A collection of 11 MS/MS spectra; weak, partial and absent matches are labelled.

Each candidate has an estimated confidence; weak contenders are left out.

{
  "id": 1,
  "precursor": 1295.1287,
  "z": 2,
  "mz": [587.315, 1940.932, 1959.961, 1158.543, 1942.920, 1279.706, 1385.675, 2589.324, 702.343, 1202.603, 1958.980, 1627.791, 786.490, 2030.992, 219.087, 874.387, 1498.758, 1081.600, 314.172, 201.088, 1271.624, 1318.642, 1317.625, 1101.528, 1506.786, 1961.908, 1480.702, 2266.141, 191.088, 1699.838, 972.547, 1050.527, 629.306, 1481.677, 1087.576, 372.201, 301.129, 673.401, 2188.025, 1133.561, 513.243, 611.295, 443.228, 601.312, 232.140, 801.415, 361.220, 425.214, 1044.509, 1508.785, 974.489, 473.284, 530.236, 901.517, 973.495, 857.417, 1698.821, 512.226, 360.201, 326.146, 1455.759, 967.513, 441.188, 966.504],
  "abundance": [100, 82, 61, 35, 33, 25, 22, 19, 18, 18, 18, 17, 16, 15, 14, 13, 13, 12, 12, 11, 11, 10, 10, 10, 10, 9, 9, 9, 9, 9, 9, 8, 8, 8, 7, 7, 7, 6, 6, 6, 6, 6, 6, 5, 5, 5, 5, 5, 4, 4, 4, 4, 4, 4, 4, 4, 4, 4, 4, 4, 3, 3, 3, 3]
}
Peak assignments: none made
Possible peptides: unassigned
Observed mass: 2588.243 Da

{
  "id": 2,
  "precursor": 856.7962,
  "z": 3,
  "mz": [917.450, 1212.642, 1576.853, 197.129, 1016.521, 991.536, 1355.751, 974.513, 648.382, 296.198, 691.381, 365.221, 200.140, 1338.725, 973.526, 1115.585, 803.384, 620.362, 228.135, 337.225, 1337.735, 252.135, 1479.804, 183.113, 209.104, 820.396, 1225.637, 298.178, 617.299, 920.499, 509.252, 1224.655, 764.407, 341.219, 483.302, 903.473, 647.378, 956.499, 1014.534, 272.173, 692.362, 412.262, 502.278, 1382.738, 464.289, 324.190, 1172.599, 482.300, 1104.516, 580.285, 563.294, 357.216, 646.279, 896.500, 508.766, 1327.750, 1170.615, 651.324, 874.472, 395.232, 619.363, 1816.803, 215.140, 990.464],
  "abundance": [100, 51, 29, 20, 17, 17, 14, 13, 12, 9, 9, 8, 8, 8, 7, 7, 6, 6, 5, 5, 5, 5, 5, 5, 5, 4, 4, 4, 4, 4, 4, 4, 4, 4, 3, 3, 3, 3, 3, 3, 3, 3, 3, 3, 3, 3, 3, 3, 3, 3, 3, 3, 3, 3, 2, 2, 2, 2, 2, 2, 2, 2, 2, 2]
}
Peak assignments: none made
Possible peptides: not identified
Observed mass: 2567.367 Da

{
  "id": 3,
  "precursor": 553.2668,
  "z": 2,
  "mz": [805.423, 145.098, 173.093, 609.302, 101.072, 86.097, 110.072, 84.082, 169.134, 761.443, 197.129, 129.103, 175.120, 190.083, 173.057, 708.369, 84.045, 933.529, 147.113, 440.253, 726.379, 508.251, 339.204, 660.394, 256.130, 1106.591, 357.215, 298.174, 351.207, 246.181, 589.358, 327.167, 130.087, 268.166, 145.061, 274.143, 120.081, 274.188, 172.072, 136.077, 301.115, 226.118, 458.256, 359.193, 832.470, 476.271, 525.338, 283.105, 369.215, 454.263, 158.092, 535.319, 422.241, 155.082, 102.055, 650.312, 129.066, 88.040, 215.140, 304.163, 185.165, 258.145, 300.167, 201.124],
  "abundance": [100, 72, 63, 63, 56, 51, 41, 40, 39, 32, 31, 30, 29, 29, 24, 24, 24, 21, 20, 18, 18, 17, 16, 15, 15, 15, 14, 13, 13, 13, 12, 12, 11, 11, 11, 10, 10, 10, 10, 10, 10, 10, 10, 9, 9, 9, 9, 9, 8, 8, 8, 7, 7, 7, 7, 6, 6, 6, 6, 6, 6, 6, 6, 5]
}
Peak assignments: none made
Possible peptides: none found
Observed mass: 1104.519 Da

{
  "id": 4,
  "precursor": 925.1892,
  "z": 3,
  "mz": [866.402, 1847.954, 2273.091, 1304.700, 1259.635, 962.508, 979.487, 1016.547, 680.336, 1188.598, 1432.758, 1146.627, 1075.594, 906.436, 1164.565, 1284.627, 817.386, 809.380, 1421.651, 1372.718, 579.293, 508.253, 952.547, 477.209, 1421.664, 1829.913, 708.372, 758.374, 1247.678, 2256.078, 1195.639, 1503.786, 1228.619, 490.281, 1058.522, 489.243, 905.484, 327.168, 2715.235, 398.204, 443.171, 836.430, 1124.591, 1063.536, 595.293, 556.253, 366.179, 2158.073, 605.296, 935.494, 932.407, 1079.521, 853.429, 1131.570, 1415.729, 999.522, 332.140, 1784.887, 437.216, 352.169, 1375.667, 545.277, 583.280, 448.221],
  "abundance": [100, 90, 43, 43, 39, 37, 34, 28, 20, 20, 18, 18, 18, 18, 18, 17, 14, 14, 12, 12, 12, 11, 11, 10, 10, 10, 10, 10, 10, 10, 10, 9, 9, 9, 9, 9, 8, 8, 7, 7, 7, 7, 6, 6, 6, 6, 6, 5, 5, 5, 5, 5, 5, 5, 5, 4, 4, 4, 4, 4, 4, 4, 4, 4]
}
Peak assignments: none made
Possible peptides: no peptide assigned
Observed mass: 2772.546 Da

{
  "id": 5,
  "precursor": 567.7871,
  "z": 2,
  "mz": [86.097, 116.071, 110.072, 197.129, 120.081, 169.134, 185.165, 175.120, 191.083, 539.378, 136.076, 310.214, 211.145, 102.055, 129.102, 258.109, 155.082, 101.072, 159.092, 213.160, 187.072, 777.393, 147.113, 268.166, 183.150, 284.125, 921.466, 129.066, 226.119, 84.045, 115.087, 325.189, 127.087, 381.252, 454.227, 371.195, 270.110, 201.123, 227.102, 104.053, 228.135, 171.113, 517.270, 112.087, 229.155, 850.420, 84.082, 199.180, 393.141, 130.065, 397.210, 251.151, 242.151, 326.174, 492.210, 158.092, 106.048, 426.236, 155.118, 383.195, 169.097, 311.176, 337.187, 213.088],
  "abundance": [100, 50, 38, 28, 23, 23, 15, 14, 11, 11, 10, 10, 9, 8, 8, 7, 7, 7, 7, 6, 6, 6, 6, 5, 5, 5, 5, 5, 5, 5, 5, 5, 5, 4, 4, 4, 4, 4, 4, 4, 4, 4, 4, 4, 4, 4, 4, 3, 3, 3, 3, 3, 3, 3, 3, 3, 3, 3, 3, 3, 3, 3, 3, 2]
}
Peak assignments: none made
Possible peptides: unidentified
Observed mass: 1133.560 Da

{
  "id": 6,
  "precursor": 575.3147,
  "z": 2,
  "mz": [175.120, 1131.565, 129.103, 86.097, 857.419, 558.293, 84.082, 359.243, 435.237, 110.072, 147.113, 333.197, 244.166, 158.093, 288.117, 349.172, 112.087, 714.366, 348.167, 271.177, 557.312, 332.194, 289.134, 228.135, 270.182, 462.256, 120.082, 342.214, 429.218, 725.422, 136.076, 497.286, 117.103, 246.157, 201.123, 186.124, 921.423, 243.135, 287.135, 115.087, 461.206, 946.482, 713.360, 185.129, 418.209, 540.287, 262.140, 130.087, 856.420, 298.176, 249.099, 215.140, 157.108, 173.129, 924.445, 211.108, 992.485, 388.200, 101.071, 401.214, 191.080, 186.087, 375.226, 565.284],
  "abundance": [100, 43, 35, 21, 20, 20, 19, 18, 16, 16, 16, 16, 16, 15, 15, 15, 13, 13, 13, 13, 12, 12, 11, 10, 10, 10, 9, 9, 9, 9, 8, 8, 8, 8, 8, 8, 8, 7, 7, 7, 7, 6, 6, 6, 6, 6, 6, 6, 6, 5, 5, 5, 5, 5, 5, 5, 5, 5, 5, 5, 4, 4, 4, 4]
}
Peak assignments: none made
Possible peptides: unidentified
Observed mass: 1148.615 Da

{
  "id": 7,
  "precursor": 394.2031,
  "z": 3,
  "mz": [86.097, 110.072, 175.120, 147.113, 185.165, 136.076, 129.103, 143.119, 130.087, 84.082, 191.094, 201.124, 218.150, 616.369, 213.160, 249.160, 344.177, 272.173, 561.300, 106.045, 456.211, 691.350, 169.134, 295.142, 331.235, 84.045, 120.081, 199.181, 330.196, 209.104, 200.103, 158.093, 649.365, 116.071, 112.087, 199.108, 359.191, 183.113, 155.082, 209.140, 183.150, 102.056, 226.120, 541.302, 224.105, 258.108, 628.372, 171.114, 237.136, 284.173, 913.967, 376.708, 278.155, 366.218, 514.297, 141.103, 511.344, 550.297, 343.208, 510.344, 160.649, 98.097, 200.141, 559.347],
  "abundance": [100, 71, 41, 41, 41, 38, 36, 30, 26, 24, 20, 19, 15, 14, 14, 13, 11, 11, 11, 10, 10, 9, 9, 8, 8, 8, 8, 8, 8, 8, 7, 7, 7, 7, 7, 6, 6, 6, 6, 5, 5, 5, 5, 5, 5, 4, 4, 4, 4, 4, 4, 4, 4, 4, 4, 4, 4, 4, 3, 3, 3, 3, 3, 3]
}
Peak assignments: none made
Possible peptides: none found
Observed mass: 1179.587 Da

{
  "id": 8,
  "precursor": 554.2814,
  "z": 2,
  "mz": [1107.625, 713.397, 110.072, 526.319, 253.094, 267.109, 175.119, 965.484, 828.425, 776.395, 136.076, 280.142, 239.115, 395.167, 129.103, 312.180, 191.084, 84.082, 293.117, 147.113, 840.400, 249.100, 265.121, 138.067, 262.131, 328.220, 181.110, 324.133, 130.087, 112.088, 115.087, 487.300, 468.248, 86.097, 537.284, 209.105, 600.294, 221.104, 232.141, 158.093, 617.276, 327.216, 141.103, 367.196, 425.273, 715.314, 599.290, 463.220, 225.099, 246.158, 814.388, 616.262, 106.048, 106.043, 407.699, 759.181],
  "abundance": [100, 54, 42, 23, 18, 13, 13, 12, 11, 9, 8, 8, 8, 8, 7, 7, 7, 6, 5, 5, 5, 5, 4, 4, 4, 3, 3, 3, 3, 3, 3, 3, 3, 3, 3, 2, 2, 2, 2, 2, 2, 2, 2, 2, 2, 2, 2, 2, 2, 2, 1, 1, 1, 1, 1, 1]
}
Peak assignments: none made
Possible peptides: none found
Observed mass: 1106.548 Da

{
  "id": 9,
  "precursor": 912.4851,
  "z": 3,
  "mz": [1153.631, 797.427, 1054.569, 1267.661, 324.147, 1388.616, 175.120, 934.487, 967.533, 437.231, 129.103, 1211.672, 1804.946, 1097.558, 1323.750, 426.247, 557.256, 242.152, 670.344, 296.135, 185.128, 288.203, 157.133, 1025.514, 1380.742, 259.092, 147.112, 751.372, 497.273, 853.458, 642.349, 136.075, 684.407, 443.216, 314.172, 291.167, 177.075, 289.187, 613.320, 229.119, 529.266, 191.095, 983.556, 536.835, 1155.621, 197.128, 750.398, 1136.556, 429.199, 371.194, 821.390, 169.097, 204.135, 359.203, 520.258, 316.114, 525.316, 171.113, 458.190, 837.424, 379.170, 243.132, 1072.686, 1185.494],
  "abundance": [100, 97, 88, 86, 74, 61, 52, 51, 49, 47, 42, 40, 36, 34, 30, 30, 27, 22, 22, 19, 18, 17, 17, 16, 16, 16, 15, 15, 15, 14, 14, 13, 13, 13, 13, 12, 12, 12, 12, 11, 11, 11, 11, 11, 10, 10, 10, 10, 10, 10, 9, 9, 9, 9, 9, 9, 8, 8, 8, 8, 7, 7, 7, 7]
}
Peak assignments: none made
Possible peptides: not identified
Observed mass: 2734.433 Da

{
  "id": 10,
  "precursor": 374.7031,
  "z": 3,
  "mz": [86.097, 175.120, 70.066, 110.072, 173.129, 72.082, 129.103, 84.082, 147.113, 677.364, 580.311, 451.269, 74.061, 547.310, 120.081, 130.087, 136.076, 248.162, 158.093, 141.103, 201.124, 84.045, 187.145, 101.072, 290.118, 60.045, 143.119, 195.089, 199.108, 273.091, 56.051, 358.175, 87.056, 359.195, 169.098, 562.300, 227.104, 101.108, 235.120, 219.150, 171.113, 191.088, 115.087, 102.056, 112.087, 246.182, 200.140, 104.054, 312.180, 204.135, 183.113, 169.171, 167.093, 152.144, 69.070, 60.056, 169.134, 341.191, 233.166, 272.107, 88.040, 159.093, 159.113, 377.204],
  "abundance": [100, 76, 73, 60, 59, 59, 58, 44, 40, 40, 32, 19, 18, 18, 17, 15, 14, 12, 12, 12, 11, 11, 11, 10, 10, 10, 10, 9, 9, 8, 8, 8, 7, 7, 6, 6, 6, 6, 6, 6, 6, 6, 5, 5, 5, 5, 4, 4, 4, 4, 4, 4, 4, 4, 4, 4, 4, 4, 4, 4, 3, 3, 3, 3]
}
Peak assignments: none made
Possible peptides: unidentified
Observed mass: 1121.087 Da

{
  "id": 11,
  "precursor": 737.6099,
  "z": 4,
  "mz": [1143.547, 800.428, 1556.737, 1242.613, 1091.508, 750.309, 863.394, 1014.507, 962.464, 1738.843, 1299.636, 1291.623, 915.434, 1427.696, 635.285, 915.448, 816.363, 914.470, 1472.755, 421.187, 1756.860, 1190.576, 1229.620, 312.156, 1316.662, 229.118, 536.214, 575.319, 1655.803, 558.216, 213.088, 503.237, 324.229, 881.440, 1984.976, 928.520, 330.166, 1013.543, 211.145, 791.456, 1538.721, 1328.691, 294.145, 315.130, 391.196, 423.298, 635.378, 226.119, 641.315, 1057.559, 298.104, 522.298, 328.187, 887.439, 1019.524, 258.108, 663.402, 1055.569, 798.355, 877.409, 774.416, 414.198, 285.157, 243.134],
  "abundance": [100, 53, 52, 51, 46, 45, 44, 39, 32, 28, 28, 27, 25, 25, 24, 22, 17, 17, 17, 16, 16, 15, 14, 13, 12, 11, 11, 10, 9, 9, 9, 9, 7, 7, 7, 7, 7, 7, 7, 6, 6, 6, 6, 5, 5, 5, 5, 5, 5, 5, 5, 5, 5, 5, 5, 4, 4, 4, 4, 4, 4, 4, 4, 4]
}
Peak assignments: {"421.19": "y3", "536.21": "y4", "635.29": "y5", "750.31": "y6", "863.39": "y7", "962.46": "y8", "1091.51": "y9", "1190.58": "y10", "1291.62": "y11", "503.24": "b4", "816.36": "b7", "915.43": "b8", "1014.51": "b9", "1143.55": "b10", "1242.61": "b11", "1299.64": "b12", "1427.70": "b13", "1556.74": "b14", "1655.80": "b15", "1756.86": "b16", "1984.98": "b18", "798.36": "b7-18", "641.32": "b12-18(2+)", "1538.72": "b14-18", "1738.84": "b16-18", "887.44": "a8", "229.12": "internal ID", "258.11": "internal QE", "285.16": "internal VGQ", "312.16": "internal EVT-18", "315.13": "internal GQE", "328.19": "internal EVV", "330.17": "internal EVT", "414.20": "internal EVGQ"}
Possible peptides:
#1 HIDHPSEVVEVGQEVTVEVLDVDMDR selected as M+1	90%
Monoisotopic mass: 2945.4077 Da
Observed mass: 2946.410 Da (M+1 peak)

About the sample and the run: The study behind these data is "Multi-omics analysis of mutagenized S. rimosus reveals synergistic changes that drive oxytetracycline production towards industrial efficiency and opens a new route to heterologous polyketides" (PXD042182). The sample derives from Streptomyces rimosus subsp. rimosus. Proteolytic enzyme: trypsin. The data come from Q Exactive HF. The peak lists were processed by MaxQuant, which moves fragments of known charge to their 1+ m/z.